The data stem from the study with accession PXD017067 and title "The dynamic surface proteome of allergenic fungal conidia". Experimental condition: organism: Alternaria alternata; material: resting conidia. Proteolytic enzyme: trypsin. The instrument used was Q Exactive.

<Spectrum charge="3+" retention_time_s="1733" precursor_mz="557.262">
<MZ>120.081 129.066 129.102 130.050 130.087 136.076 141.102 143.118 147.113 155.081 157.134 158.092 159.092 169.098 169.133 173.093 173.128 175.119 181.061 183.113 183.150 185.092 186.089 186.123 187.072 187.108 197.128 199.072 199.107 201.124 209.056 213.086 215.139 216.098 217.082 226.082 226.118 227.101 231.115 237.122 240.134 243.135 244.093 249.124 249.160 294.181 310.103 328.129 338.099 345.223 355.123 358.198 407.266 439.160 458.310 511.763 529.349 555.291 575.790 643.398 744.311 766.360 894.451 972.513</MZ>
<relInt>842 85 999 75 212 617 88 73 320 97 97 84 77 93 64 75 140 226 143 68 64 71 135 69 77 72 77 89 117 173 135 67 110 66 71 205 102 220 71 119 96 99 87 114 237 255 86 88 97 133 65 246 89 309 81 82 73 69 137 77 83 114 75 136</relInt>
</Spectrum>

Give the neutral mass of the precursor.
1668.764 Da, where the mass equals 3 times (m/z − 1.00728).

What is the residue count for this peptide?
It has 15 residues.

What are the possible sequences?
ENEFGAGAKEDDIFK (prob. 99%)

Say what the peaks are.
mz,ion
120.081,F immonium
129.102,y1-H2O+
130.087,y1-NH3+
147.113,y1+
186.089,internal GAG
216.098,a2+
226.082,b2-H2O+
244.093,b2+
294.181,y2+
355.123,b3-H2O+
407.266,y3+
511.763,y9++
575.790,y11++
766.360,y6+
894.451,y7+

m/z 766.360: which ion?
m/z 766.360 is identified as y6+, representing the last 6 residues (EDDIFK), charge 1+.